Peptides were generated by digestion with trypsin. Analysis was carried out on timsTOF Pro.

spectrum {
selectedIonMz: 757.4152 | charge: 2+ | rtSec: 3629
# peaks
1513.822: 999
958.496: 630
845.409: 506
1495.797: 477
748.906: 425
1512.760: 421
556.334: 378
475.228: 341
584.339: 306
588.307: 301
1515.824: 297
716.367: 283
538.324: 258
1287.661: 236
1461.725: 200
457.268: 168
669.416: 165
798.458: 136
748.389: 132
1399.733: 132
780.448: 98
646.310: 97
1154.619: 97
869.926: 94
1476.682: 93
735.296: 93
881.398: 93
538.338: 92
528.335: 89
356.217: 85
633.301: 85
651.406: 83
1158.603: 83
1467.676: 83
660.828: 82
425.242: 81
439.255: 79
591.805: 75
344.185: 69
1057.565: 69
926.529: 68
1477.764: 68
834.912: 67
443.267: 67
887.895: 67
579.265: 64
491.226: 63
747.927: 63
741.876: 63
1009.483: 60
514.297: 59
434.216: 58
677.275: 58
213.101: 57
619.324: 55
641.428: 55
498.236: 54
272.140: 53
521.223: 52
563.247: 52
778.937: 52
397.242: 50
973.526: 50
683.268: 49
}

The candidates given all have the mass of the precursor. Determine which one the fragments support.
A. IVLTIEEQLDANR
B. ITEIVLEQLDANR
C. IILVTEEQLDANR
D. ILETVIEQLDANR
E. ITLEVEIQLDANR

D = ILETVIEQLDANR. Matched ions (b and y): 8 for A, 13 for B, 9 for C, 15 for D and 10 for E.

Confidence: 99%
Interpreted peaks: 272.14 (y(2)-NH3), 356.22 (b(3)), 439.26 (b(4)-H2O), 457.27 (b(4)), 475.23 (y(4)), 528.34 (a(5)), 538.32 (b(5)-H2O), 556.33 (b(5)), 588.31 (y(5)), 651.41 (b(6)-H2O), 669.42 (b(6)), 716.37 (y(6)), 748.91 (precursor-NH3^2), 780.45 (b(7)-H2O), 798.46 (b(7)), 845.41 (y(7)), 926.53 (b(8)), 958.50 (y(8)), 1057.57 (y(9)), 1154.62 (b(10)), 1158.60 (y(10)), 1287.66 (y(11)), 1513.82 (precursor)